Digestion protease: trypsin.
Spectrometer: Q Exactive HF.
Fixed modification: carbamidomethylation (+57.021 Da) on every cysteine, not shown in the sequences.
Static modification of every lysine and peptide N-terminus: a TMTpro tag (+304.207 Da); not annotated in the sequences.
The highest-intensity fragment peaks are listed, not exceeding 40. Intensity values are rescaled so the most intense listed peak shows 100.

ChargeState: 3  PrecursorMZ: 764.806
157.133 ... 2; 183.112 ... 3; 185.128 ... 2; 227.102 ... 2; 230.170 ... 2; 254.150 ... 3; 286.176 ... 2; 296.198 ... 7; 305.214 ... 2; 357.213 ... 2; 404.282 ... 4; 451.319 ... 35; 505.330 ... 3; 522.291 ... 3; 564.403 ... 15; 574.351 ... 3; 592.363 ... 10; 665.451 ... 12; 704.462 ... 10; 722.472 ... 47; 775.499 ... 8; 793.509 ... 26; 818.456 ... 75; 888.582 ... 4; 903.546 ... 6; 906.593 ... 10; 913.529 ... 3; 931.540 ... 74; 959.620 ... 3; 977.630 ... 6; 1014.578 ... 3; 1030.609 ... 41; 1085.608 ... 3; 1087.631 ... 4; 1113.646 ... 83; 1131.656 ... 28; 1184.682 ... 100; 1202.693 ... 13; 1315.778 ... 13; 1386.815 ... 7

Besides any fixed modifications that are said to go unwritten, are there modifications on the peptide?
Negative.

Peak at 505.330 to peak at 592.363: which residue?
The gap comes to 87.033. The residue that fits is serine (S), residue mass 87.032.

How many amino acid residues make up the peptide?
A total of 17 residues.

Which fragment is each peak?
451.319	y1+
564.403	y2+
665.451	y3+
722.472	y4+
793.509	y5+
906.593	y6+
977.630	y7+
404.282	b1+
505.330	b2+
592.363	b3+
818.456	b5+
931.540	b6+
1030.609	b7+
1131.656	b8+
1202.693	b9+
1315.778	b10+
1386.815	b11+
704.462	y4-H2O+
775.499	y5-H2O+
888.582	y6-H2O+
959.620	y7-H2O+
574.351	b3-H2O+
913.529	b6-H2O+
1113.646	b8-H2O+
1184.682	b9-H2O+
903.546	a6+
157.133	internal AL-CO
185.128	internal AL
227.102	internal PE
286.176	internal TAL
357.213	internal TALA
305.214	cleaved tag

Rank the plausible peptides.
1. VTSPEIVTALAIAGTLK | 0.99

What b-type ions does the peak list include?
b1, b2, b3, b5, b6, b7, b8, b9, b10 and b11.